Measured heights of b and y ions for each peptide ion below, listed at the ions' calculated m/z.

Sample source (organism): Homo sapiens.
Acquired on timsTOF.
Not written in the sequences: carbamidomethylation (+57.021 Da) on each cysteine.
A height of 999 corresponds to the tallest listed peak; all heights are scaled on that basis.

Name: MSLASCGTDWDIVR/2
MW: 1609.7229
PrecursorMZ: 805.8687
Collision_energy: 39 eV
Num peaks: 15
332.164 735 b3+
387.271 696 y3+
403.201 764 b4+
490.233 431 b5+
502.298 588 y4+
650.264 588 b6+
688.378 666 y5+
803.405 382 y6+
808.333 304 b8+
904.452 206 y7+
923.360 372 b9+
961.474 940 y8+
1121.504 519 y9+
1208.536 999 y10+
1279.574 519 y11+

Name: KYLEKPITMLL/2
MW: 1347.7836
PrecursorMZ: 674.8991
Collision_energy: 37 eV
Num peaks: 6
534.292 237 b4+
662.387 999 b5+
815.506 208 y7+
872.524 629 b7+
973.572 225 b8+
1104.612 185 b9+

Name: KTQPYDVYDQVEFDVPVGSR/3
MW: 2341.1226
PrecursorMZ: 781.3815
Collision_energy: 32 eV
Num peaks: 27
258.150 293 y5++
319.172 658 y3+
358.208 383 b3+
416.714 682 b7++
418.241 323 y4+
455.261 365 b4+
515.294 736 y5+
552.788 371 y10++
555.759 365 b9++
614.362 754 y6+
618.325 550 b5+
619.788 766 b10++
669.322 341 b11++
729.389 257 y7+
733.352 520 b6+
733.844 383 b12++
805.396 592 y14++
807.378 520 b13++
832.420 449 b7+
864.891 485 b14++
876.457 616 y8+
914.425 389 b15++
992.968 508 y17++
995.483 353 b8+
1005.500 329 y9+
1104.568 329 y10+
1110.510 999 b9+

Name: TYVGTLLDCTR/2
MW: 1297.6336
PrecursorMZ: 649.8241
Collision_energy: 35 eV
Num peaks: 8
265.118 999 b2+
276.167 277 y2+
436.197 761 y3+
551.224 500 y4+
664.308 753 y5+
777.392 515 y6+
935.461 161 y8+
1034.530 192 y9+

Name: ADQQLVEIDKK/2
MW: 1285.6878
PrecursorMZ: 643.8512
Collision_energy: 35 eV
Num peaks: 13
187.071 475 b2+
315.130 737 b3+
390.235 177 y3+
443.188 404 b4+
503.319 822 y4+
556.273 978 b5+
632.361 666 y5+
655.341 135 b6+
731.430 999 y6+
784.384 149 b7+
844.514 886 y7+
972.572 397 y8+
1100.631 128 y9+

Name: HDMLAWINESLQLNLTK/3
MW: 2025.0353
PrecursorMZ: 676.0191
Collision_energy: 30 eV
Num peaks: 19
248.160 344 y2+
253.093 682 b2+
434.213 614 b7++
475.287 479 y4+
497.218 283 b4+
568.255 560 b5+
588.372 452 y5+
636.862 810 y11++
716.430 891 y6+
754.334 547 b6+
776.385 452 b13++
829.514 425 y7+
867.418 297 b7+
916.546 149 y8+
981.461 999 b8+
1045.589 142 y9+
1159.632 209 y10+
1197.536 203 b10+
1272.716 135 y11+

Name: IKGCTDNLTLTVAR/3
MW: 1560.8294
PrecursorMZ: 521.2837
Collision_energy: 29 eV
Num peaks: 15
242.186 333 b2+
246.156 191 y2+
338.160 302 b6++
345.224 468 y3+
395.182 531 b7++
446.272 517 y4+
459.238 132 b4+
559.356 503 y5+
660.404 999 y6+
675.313 184 b6+
773.488 160 y7+
789.356 555 b7+
887.531 278 y8+
902.440 160 b8+
1003.488 83 b9+

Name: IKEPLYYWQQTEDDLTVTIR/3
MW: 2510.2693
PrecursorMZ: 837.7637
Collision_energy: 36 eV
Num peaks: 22
389.251 653 y3+
454.250 781 b7++
468.282 950 b4+
488.319 267 y4+
581.366 89 b5+
581.801 999 y10++
589.367 772 y5+
611.319 989 b9++
645.830 583 y11++
702.451 613 y6+
709.860 801 y12++
725.872 930 b11++
744.429 613 b6+
802.899 99 y13++
817.478 603 y7+
907.492 574 b7+
932.505 653 y8+
1061.547 495 y9+
1093.572 910 b8+
1112.544 89 b18++
1162.595 406 y10+
1290.654 455 y11+

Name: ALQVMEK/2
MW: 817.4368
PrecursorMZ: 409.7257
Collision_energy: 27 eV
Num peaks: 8
276.155 895 y2+
313.187 583 b3+
407.196 94 y3+
412.255 437 b4+
506.264 916 y4+
543.296 999 b5+
634.323 791 y5+
747.407 687 y6+

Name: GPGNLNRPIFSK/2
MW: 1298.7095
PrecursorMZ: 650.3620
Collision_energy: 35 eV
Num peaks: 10
381.213 837 y3+
591.350 511 y5+
709.374 523 b7+
747.451 569 y6+
861.494 302 y7+
919.511 999 b9+
974.578 593 y8+
1088.621 546 y9+
1145.643 546 y10+
1153.611 581 b11+

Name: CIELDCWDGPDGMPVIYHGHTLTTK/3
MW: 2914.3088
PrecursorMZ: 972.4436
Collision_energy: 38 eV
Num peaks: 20
248.160 999 y2+
403.165 781 b3+
516.249 701 b4+
563.340 443 y5+
683.878 435 y12++
700.399 427 y6+
757.420 403 y7+
777.909 637 y14++
791.306 508 b6+
835.422 451 y15++
894.479 435 y8+
912.459 572 y17++
969.973 459 y18++
977.386 218 b7+
1057.542 435 y9+
1063.012 532 y19++
1092.412 226 b8+
1200.541 830 y21++
1257.083 524 y22++
1321.604 379 y23++

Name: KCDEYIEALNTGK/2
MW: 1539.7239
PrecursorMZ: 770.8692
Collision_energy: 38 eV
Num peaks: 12
289.133 685 b2+
404.160 495 b3+
419.225 454 y4+
532.309 999 y5+
603.346 520 y6+
732.389 743 y7+
809.350 239 b6+
845.473 248 y8+
938.392 339 b7+
1008.536 611 y9+
1009.430 834 b8+
1122.514 363 b9+

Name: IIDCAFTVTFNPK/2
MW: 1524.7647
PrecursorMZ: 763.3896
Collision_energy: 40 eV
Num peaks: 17
227.175 399 b2+
342.202 104 b3+
358.208 528 y3+
502.233 207 b4+
505.277 539 y4+
573.270 233 b5+
606.325 424 y5+
705.393 52 y6+
720.339 52 b6+
806.441 999 y7+
821.386 228 b7+
920.455 295 b8+
953.509 725 y8+
1024.546 507 y9+
1184.577 378 y10+
1282.614 109 b11+
1299.604 207 y11+